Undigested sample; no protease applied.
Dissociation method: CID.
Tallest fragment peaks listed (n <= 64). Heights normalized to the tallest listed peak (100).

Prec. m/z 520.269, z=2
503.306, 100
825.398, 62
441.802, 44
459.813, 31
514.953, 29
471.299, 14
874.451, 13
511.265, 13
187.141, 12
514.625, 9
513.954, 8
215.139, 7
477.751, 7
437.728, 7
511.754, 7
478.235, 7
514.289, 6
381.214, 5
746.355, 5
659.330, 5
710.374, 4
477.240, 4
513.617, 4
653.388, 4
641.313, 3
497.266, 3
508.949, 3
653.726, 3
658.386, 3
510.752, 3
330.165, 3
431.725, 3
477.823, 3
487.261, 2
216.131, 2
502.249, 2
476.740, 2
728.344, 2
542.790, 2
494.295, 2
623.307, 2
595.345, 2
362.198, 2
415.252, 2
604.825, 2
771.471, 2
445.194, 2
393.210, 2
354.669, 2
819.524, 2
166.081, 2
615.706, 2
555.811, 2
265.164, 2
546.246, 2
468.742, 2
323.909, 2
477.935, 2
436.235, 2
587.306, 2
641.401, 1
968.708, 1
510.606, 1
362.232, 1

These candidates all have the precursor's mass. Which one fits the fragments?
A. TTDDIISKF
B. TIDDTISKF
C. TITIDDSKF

Candidate B: TIDDTISKF. b and y ions matched to peaks: 7 for A, 13 for B and 7 for C.

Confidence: 0.99
Peaks accounted for: a2 187.141, b2 215.139, b3 330.165, y3 381.214, b8^2+ 437.728, b4 445.194, y4 494.295, p-H2O^2+ 511.265, p-NH3^2+ 511.754, b5 546.246, y5 595.345, b6-H2O 641.313, b6 659.330, y6 710.374, b7-H2O 728.344, b7 746.355, y7 825.398, b8 874.451